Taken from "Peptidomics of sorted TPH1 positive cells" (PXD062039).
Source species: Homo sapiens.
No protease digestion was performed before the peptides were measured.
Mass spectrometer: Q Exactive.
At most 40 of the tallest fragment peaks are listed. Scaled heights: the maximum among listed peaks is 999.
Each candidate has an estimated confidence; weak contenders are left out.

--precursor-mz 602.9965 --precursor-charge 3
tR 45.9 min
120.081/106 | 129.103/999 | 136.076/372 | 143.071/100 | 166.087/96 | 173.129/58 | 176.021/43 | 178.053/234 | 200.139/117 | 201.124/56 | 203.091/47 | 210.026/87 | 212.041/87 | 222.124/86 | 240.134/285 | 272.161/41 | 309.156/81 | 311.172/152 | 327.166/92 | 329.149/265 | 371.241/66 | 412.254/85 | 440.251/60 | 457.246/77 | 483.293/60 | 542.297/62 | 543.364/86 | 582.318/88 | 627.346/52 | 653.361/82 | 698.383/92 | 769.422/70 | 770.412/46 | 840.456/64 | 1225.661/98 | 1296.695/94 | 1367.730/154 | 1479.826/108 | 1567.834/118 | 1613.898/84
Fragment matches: 166.09 -> y1, 329.15 -> y2, 457.25 -> y3, 770.41 -> y6, 542.30 -> y9 2+, 1225.66 -> y11, 1296.70 -> y12, 1367.73 -> y13, 1567.83 -> y15, 240.13 -> b2, 327.17 -> b3, 440.25 -> b4, 653.36 -> b7, 222.12 -> b2-H2O, 309.16 -> b3-H2O, 412.25 -> a4, 173.13 -> internal SL-CO, 200.14 -> internal AK, 201.12 -> internal SL, 272.16 -> internal SLA, 120.08 -> imm(F), 136.08 -> imm(Y)
What it could be: {"[Gln->pyro-Glu]-QKSLAAAAGKQELAKYF": "99%"}
Theoretical neutral mass: 1805.9676 Da | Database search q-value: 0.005 | Protein: Somatostatin (SST, P61278) | Position in protein: 36-52